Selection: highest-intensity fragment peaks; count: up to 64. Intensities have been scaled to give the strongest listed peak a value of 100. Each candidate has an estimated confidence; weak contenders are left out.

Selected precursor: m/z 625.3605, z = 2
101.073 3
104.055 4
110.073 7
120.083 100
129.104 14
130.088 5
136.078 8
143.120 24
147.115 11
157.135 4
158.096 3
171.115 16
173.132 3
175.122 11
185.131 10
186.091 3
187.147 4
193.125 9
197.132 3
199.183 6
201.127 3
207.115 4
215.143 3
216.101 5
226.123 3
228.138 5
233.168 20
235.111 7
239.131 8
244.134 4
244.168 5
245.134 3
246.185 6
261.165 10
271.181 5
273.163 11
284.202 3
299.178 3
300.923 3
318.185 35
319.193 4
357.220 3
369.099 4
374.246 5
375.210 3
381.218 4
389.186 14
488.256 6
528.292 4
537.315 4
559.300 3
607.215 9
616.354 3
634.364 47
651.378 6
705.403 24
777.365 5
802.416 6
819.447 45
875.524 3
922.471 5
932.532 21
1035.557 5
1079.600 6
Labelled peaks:
  147.115 y1 +K
  246.185 y2 +V
  374.246 y3 +Q
  537.315 y4 +Y
  634.364 y5 +P
  705.403 y6 +A
  819.447 y7 +N
  932.532 y8 +L
  1079.600 y9 +F
  171.115 b2 +GL
  318.185 b3 +F
  616.354 b6 +LNA
  129.104 y1-H2O
  130.088 y1-NH3
  357.220 y3-NH3
  802.416 y7-NH3
  528.292 b5-NH3
  143.120 a2
  158.096 int(NA-CO)
  186.091 int(NA)
  228.138 int(LN)
  233.168 int(LF-CO)
  261.165 int(LF)
  299.178 int(LNA)
  375.210 int(FLN)
  389.186 int(PYQ)
  488.256 int(PYQV)
  101.073 immonium Q
  120.083 immonium F
  136.078 immonium Y
Proposed sequence: GLFLNAPYQVK
Posterior probability: 0.99
Modified residues: none | Elemental formula: C60H92N14O15 | Calculated mass: 1248.6867 Da | Precursor error: +15.8 ppm | Bonds covered: 9 of 10 | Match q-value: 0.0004 | Protein match: dextransucrase (KIJ07_01180, A0ABS7V231) | Specificity: one end was not made by the enzyme | Residues whose order the peaks leave open: G1-L2

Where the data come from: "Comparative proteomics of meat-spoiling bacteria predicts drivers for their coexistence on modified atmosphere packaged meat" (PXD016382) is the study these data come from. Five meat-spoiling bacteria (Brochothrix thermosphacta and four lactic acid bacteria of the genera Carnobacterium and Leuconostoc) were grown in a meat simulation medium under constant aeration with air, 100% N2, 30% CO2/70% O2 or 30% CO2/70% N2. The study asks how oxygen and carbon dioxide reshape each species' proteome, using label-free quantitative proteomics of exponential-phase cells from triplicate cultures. Conditions of this sample: material: bacterial cells; medium: meat simulation medium; time: exponential growth phase. Proteins were cut into peptides with trypsin. MS instrument: Q Exactive HF-X | fragmentation: HCD.